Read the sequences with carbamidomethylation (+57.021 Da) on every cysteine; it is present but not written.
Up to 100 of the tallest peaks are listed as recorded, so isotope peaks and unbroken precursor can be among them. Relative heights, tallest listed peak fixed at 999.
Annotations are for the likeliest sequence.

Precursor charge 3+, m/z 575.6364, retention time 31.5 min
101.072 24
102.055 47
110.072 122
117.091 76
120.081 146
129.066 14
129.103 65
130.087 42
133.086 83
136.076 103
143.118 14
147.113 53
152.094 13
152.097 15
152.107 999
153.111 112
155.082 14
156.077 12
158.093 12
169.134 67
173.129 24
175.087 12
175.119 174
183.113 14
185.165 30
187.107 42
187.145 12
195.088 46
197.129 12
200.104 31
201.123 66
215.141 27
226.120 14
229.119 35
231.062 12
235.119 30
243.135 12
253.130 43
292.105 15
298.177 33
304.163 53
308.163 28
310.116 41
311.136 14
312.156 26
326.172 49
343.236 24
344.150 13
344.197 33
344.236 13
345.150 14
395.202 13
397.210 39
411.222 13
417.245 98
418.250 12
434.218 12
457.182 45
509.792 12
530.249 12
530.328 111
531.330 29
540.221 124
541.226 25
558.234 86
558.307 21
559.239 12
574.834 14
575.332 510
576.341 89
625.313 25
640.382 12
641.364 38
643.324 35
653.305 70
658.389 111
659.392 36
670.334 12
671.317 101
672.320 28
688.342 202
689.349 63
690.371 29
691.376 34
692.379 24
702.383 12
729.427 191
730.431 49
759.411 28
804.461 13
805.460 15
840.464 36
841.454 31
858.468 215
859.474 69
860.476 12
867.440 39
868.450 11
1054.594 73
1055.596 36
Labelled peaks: y1 (175.12) | y2 (304.16) | y3 (417.25) | y4 (530.33) | y5 (658.39) | y6 (729.43) | y7 (858.47) | y8 (1054.59) | b2 (195.09) | b3 (310.12) | b4 (457.18) | b5 (558.23) | b6 (671.32) | b7 (867.44) | b7²⁺ (434.22) | y1-NH3 (158.09) | y5-H2O (640.38) | y5-NH3 (641.36) | y7-H2O (840.46) | y7-NH3 (841.45) | b3-H2O (292.11) | b5-H2O (540.22) | b6-H2O (653.31) | a6 (643.32) | TI-CO internal (187.15) | TI-H2O internal (197.13) | AQ internal (200.10) | TI internal (215.14) | LE internal (243.14) | K[Crotonyl]E-CO internal (298.18) | K[Crotonyl]E-H2O internal (308.16) | K[Crotonyl]E internal (326.17) | K[Crotonyl]EA internal (397.21) | immonium Q (101.07) | immonium E (102.06) | immonium H (110.07) | immonium F (120.08) | y3 iso1 (418.25) | y4 iso1 (531.33) | b5-H2O iso1 (541.23) | b5 iso1 (559.24) | y5 iso1 (659.39) | b6 iso1 (672.32) | y6 iso1 (730.43) | y7 iso1 (859.47) | y7 iso2 (860.48) | b7 iso1 (868.45) | y8 iso1 (1055.60)
Putative peptide: HGDFTIK[Crotonyl]EAQLLER
Match confidence: 99%
Alternative assignments: -
Mods: crotonylation on K7
Molecular formula: C77H121N21O24
Monoisotopic mass: 1723.8893 Da
Mass error: -1.1 ppm
Intensity explained: 45%
Bonds covered: 12 of 13
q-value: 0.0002
Source protein: Macrodomain Ori protein (maoP, P0ADN4)

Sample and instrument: Species sampled: Escherichia coli. The sample: material: whole-cell protein; genotype: wild type; extract: crotonyl-lysine peptide enrichment. The protease here was trypsin. MS2 spectra: HCD, acquired on Q Exactive.